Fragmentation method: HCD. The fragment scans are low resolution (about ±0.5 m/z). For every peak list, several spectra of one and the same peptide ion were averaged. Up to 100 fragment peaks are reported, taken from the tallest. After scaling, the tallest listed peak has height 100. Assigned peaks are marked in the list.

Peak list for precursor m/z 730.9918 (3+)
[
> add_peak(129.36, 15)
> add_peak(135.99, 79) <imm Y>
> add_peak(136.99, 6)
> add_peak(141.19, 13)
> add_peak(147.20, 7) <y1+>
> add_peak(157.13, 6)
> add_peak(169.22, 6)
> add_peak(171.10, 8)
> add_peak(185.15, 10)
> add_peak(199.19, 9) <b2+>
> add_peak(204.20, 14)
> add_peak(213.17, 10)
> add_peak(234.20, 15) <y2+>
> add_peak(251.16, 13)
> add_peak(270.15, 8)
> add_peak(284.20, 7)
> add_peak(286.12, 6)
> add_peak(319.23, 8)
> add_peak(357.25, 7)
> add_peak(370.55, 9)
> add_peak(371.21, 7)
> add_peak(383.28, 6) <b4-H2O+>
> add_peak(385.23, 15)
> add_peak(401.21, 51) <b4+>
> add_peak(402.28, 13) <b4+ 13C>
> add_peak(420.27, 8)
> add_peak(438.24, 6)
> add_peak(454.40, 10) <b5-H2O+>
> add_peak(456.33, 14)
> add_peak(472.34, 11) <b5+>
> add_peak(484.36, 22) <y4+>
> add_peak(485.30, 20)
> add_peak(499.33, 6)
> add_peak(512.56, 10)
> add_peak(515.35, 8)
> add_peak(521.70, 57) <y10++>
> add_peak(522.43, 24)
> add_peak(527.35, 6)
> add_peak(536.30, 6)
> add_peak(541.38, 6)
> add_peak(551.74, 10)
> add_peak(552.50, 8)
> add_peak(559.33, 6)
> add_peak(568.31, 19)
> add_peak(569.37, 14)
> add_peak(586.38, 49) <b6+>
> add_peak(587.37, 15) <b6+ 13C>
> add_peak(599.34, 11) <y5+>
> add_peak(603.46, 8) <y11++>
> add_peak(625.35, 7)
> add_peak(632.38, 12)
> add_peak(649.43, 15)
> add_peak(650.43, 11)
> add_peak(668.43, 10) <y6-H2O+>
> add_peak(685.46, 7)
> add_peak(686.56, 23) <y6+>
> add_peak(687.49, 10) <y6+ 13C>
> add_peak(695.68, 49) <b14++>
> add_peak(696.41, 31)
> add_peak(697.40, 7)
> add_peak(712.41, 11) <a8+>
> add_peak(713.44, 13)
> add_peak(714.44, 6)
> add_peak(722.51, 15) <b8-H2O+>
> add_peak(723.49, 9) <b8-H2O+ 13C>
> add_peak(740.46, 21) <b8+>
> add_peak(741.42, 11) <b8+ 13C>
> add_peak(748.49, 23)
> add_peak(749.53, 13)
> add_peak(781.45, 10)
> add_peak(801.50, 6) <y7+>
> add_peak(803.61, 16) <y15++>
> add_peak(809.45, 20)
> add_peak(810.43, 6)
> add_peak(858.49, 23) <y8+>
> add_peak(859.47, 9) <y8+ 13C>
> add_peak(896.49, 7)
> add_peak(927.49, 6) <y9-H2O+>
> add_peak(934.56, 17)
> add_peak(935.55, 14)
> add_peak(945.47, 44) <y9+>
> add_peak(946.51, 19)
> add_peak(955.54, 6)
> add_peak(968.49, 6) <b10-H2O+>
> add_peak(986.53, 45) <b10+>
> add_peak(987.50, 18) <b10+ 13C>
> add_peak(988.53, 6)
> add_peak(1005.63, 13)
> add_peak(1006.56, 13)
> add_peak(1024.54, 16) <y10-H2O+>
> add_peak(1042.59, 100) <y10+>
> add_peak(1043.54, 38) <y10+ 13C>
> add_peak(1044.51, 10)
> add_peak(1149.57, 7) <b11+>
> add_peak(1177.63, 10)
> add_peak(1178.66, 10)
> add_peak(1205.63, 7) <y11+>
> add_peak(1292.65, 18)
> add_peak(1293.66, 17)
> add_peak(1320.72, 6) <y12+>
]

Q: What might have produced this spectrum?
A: {"TPTTANPGMDYPSGDSDHISK": "98%"}